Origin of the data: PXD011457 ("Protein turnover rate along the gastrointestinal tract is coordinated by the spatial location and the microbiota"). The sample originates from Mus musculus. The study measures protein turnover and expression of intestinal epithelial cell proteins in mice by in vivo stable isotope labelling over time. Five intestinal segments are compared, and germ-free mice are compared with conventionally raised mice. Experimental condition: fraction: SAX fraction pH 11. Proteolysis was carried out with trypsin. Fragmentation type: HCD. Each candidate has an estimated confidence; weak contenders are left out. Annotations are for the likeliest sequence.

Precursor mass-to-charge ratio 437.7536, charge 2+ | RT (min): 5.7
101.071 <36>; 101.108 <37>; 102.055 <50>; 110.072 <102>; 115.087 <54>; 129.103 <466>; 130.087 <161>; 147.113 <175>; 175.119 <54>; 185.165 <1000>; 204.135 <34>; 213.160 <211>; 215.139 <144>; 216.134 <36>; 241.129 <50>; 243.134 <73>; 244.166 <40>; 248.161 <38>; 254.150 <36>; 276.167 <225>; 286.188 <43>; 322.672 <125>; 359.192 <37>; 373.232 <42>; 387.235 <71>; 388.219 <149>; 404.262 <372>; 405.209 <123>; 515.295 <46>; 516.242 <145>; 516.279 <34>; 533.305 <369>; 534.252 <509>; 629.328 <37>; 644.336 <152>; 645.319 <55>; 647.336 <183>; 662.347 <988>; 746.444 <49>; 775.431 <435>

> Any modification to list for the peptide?
The answer is no.

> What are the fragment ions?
{"y1": 147.113, "y3": 404.262, "y4": 533.305, "y5": 662.347, "y6": 775.431, "y6++": 388.219, "b2": 213.160, "y1-H2O": 129.103, "y1-NH3": 130.087, "y2-NH3": 286.188, "y3-NH3": 387.235, "y4-H2O": 515.295, "y4-NH3": 516.279, "y5-H2O": 644.336, "y5-NH3": 645.319, "y5-H2O++": 322.672, "a2": 185.165, "LE-CO internal": 215.139, "LE internal": 243.134, "EETR internal": 516.242, "imm K": 101.108, "imm E": 102.055}

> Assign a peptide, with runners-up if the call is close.
1. VLEETRK [99%]

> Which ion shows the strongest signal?
m/z 185.165 is due to a2, that is, the first 2 residues (VL), charge 1+, minus CO.

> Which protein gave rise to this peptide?
Rab11 family-interacting protein 3 (Rab11fip3, Q8CHD8), residues 810 to 816; it is shared, with other genes numbering 2.

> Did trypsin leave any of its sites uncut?
Total missed: 1 (after R6).